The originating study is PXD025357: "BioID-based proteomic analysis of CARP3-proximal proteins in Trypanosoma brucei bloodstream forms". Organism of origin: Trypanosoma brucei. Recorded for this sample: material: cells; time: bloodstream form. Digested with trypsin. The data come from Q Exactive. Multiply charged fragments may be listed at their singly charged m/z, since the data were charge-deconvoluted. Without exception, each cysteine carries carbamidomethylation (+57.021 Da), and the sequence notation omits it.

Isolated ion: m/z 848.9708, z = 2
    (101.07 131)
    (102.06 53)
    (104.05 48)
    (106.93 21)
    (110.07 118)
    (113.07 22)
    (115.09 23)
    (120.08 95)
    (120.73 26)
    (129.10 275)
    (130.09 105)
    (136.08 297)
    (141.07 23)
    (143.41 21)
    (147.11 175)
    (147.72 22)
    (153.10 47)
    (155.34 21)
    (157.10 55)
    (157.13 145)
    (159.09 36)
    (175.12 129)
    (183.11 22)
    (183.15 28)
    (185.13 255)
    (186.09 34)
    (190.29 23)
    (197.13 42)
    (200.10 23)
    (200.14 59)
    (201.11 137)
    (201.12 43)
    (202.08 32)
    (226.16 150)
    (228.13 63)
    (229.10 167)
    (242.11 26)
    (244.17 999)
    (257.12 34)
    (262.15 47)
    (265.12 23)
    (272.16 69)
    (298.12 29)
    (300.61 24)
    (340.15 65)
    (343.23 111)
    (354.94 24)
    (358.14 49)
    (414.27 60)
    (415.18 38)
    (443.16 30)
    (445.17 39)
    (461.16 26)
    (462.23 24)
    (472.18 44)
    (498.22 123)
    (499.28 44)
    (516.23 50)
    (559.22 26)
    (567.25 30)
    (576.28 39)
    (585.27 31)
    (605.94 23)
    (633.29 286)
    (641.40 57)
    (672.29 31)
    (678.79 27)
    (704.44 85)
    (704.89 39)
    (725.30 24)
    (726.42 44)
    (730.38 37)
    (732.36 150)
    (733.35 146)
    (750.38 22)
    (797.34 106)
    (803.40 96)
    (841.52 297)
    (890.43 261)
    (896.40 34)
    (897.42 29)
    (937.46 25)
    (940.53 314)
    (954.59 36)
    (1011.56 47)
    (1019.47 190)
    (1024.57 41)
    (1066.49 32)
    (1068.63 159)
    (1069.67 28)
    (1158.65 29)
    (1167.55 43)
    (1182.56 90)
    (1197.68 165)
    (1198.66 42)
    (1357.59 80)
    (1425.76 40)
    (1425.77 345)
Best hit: LASPMENLSIQVAVPK (near certain, 99%)
Mods: none
Theoretical neutral mass: 1695.9229 Da
Precursor mass error: +2.4 ppm
Share of listed intensity explained: 45%
Cleavages seen: 11 of 15
Protein: AP-1 complex subunit gamma (Tb04.5E12.910, Q580A4)
Residues: 723-738
Measured neutral mass: 1695.927 Da
Residues whose order the peaks leave open: L1-A2, P4-M5, S9-I10, Q11-V12
What each peak is:
147.11	y1
244.17	y2
343.23	y3
414.27	y4
641.40	y6
841.52	y8
954.59	y9
1068.63	y10
1197.68	y11
1425.77	y13
185.13	b2
272.16	b3
129.10	y1-H2O
130.09	y1-NH3
226.16	y2-H2O
704.89	y13-NH3++
157.13	a2
358.14	int(PME)
445.17	int(SPME)
472.18	int(PMEN)
585.27	int(PMENL)
101.07	immonium Q
102.06	immonium E
104.05	immonium M